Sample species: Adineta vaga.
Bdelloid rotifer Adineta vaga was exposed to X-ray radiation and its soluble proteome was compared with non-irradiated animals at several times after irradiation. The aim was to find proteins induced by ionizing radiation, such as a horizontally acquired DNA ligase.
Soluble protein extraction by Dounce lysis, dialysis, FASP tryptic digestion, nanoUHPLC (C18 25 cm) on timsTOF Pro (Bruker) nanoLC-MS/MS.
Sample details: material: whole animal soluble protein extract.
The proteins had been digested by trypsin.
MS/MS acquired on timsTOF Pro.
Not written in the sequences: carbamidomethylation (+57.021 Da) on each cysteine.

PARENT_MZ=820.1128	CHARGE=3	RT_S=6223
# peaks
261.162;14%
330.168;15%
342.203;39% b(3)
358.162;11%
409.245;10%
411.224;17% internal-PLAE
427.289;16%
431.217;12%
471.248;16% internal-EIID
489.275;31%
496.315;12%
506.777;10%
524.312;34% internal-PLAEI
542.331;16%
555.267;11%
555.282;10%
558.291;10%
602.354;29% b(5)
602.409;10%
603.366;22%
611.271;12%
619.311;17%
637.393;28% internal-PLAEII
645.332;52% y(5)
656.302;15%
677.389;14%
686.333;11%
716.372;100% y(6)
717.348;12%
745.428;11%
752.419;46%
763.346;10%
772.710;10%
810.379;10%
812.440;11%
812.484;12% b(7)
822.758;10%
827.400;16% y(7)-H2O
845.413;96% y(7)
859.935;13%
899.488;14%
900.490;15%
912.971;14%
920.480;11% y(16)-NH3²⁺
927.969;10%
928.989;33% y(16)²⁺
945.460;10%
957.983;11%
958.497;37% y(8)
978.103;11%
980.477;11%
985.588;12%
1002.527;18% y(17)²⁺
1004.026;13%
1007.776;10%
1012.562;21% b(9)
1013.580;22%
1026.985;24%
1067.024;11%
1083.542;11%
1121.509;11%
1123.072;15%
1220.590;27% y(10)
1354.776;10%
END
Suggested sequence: LLDLFPLAEIIDFLEANEVQR [possible]; LIDLFPLAEIIDFLEANEVQR [possible]
The sequence fits with Ile and with Leu.
Neutral mass: 2457.317 Da